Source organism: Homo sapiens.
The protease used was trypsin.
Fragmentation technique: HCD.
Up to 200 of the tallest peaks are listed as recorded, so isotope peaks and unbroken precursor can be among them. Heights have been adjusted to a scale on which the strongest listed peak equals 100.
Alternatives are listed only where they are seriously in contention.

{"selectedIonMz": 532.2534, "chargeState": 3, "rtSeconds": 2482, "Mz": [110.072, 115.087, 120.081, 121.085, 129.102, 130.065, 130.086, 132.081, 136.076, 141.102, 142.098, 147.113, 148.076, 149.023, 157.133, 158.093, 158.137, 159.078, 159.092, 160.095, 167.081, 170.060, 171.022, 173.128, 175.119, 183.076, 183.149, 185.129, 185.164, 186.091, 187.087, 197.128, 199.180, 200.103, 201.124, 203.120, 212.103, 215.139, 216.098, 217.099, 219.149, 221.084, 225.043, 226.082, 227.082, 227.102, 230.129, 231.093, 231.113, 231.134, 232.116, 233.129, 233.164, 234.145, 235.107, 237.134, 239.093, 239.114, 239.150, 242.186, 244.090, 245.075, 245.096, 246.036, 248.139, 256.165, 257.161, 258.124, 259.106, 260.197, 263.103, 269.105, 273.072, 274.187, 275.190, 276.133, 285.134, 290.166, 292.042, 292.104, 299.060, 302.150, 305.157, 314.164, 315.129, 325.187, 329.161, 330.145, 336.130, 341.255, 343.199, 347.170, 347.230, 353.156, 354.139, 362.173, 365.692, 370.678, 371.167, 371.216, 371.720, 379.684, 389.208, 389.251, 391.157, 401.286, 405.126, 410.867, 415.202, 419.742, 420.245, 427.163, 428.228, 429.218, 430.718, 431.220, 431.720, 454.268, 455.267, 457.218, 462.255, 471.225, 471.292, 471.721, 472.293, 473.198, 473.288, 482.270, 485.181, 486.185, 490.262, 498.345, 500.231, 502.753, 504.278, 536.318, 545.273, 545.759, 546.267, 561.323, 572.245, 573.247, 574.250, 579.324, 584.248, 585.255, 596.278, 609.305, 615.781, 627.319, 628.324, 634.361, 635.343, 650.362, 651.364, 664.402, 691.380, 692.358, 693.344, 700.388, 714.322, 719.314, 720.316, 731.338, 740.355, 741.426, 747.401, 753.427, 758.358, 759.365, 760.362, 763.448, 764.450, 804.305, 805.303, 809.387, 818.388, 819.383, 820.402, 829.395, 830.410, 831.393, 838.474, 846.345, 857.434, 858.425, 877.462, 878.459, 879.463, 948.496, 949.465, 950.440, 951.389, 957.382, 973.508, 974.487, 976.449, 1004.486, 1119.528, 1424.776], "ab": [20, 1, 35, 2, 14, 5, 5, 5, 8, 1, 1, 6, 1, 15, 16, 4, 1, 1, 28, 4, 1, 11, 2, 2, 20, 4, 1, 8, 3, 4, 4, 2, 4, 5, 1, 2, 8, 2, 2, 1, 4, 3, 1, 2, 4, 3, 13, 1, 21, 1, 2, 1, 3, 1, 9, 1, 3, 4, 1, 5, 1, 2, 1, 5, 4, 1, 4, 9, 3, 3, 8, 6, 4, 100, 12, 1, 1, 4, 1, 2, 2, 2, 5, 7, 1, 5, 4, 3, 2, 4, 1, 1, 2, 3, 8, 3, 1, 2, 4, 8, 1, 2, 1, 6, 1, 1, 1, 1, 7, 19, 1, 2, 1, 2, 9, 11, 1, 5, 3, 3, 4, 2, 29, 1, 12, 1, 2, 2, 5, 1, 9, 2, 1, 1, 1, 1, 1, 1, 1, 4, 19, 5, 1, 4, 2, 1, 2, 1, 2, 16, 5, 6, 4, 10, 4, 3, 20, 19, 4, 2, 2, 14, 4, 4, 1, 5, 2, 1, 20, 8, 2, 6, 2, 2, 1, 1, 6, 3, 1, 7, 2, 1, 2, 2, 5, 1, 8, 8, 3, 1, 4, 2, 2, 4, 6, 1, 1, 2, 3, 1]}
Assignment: QFAQDFVMHTDVR with an M+1 precursor (strong)
Mods: none
Organism: Homo sapiens
Fragment annotation: imm H = 110.072, imm F = 120.081, imm F M+1 = 121.085, y1-17 = 158.093, y1 = 175.119, a2 = 248.139, y2-17 = 257.161, b2-18 = 258.124, b2-17 = 259.106, y2 = 274.187, y2 M+1 = 275.190, b2 = 276.133, y5-18^2+ = 305.157, y5^2+ = 314.164, int(AQD) = 315.129, b3-18 = 329.161, b3-17 = 330.145, int(HTD-18) = 336.130, b3 = 347.170, int(HTD) = 354.139, int(DFV) = 362.173, y6-18^2+ = 370.678, y6-17^2+ = 371.167, y6^2+ = 379.684, y7^2+ = 429.218, b4-18 = 457.218, int(MHTD) = 485.181, int(MHTD) M+1 = 486.185, y4 = 490.262, y8^2+ = 502.753, b5-18 = 572.245, b5-18 M+1 = 573.247, b5-18 M+2 = 574.250, y5-18 = 609.305, y10-17^2+ = 615.781, y5 = 627.319, y5 M+1 = 628.324, b6-18 = 719.314, b6-18 M+1 = 720.316, y6-18 = 740.355, y6 = 758.358, y6 M+1 = 759.365, y6 M+2 = 760.362, b7-18 = 818.388, y7 = 857.434, y8 = 1004.486, y9 = 1119.528